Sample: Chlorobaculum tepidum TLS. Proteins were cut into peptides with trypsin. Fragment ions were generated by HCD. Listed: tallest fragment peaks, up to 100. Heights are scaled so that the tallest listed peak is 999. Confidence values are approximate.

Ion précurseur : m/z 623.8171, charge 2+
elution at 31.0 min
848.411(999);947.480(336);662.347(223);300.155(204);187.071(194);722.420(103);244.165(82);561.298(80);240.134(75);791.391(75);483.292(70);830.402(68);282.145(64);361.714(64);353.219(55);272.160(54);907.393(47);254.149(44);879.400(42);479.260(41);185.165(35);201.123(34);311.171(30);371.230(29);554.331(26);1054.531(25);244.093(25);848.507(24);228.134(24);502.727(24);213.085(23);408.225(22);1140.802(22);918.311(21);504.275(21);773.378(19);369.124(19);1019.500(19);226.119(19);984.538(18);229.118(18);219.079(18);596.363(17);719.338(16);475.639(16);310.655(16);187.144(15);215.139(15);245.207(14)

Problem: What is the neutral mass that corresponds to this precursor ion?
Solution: 1245.620 Da, where the mass equals 2 times (m/z − 1.00728).

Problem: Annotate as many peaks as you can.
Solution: 504.275 (y4); 561.298 (y5 +G); 662.347 (y6 +T); 791.391 (y7 +E); 848.411 (y8 +G); 947.480 (y9 +V); 187.071 (b2 +EG); 300.155 (b3 +L); 773.378 (y7-H2O); 830.402 (y8-H2O); 282.145 (b3-H2O); 272.160 (a3); 201.123 (internal TV); 229.118 (internal VE)

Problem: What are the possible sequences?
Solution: EGLVGETGTVER
How sure: confident, 99%
Also possible: none close